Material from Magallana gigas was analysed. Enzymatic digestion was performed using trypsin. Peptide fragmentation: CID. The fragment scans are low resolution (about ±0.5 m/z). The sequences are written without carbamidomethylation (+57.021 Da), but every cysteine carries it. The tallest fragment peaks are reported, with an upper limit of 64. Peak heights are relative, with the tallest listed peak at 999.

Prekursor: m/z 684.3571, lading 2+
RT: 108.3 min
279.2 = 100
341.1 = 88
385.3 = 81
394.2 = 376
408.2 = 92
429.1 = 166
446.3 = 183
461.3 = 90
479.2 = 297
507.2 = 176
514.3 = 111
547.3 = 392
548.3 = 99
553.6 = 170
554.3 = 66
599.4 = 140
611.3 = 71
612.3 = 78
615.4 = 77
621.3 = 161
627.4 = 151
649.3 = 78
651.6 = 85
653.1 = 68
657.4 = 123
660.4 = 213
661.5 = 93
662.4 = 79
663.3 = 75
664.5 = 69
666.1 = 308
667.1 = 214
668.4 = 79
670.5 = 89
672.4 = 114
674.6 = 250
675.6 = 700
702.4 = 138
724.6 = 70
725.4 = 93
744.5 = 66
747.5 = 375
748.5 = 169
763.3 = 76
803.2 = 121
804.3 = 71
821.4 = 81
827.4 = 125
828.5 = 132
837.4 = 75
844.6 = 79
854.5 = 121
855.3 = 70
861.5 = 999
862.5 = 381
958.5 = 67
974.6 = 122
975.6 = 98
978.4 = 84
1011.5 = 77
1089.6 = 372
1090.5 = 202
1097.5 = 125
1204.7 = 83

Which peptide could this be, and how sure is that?
YDDINSITSVLK (99%)

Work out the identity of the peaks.
y4 at 446.3 | y5 +T at 547.3 | y6 +I at 660.4 | y7 +S at 747.5 | y8 +N at 861.5 | y9 +I at 974.6 | y10 +D at 1089.6 | y11 +D at 1204.7 | b2 +YD at 279.2 | b3 +D at 394.2 | b4 +I at 507.2 | b5 +N at 621.3 | b7 +SI at 821.4 | y8-NH3 at 844.6 | a4 at 479.2 | precursor-H2O++ at 675.6 | y5 M+1 at 548.3 | y6 M+1 at 661.5 | y7 M+1 at 748.5 | y8 M+1 at 862.5

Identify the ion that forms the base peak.
The peak at m/z 861.5 is y8: the last 8 residues (NSITSVLK), charge 1+.

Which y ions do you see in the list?
y4, y5, y6, y7, y8, y9, y10 and y11.